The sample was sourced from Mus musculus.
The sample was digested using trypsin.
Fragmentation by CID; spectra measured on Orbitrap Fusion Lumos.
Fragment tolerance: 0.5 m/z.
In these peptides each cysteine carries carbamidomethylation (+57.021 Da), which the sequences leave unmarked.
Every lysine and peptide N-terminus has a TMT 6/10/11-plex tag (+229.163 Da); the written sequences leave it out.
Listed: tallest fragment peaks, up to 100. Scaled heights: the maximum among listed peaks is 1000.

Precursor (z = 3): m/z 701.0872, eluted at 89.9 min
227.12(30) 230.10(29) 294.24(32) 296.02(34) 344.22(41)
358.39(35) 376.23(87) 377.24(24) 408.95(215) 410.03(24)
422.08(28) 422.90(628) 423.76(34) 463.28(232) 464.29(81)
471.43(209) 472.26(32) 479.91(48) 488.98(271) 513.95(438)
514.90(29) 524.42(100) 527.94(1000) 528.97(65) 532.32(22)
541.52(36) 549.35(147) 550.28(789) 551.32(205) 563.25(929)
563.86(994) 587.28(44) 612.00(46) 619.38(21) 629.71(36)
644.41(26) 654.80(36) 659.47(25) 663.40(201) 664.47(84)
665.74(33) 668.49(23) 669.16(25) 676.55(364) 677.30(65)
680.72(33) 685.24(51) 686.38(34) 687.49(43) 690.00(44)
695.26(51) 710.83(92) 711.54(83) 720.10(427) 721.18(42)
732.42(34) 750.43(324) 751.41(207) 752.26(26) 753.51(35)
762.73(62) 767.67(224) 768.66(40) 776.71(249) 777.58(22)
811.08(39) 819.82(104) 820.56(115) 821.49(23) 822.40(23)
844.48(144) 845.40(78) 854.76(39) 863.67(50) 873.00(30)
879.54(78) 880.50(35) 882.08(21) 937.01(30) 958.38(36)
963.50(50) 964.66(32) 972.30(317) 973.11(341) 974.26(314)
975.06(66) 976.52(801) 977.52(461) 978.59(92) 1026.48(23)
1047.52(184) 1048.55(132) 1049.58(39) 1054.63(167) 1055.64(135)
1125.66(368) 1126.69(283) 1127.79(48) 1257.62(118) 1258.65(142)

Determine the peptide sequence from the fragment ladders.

The precursor at m/z 701.0872, charge 3+, has a neutral mass of 2100.240 Da.

Take water plus a proton (19.018) as the start and read the y series from the C-terminus:
y1 376.23: +357.21 = K(+229.16)
y2 463.28: +87.05 = S
y3 550.28: +87.00 = S
y4 663.40: +113.12 = L/I
y5 750.43: +87.03 = S
y6 879.54: +129.11 = E
y7 976.52: +96.98 = P
y8 1047.52: +71.00 = A
y10 1257.62: +210.10 = a gap that could be L/I + P
What remains between the final y ion and the whole peptide (MH+)? 843.63 = a gap, left open

From a start of one proton (1.007), the b ions read from the N-terminal end:
b 844.48: +843.47 = a gap, left open
b 1054.63: +210.15 = a gap that could be L/I + P
b 1125.66: +71.03 = A

What the steps support is {843.47}{210.15}APESLSSK; they leave the rest open. I and L are not distinguished.

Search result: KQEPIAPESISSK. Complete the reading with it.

843.47 Da is (tmt)-K(tmt)QE, whose residues add up to 843.522.
210.15 Da is PI, whose residues add up to 210.137.
Total: 2100.240 Da calculated, 2100.240 Da from the precursor.

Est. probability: 0.99
Fragment assignments: {"294.24": "b1++", "376.23": "y1", "377.24": "y1 isotope", "422.90": "b3++", "463.28": "y2", "464.29": "y2 isotope", "471.43": "b4++", "488.98": "y7++", "524.42": "y8++", "527.94": "b5++", "532.32": "y3-H2O", "550.28": "y3", "551.32": "y3 isotope", "563.25": "b6++", "612.00": "b7++", "663.40": "y4", "664.47": "y4 isotope", "676.55": "b8++", "687.49": "a2", "710.83": "b9-H2O++", "720.10": "b9++", "732.42": "y5-H2O", "750.43": "y5", "767.67": "b10-H2O++", "776.71": "b10++", "819.82": "b11++", "844.48": "b3", "845.40": "b3 isotope", "863.67": "b12++", "879.54": "y6", "880.50": "y6 isotope", "976.52": "y7", "977.52": "y7 isotope", "1047.52": "y8", "1048.55": "y8 isotope", "1054.63": "b5", "1055.64": "b5 isotope", "1125.66": "b6", "1126.69": "b6 isotope", "1257.62": "y10"}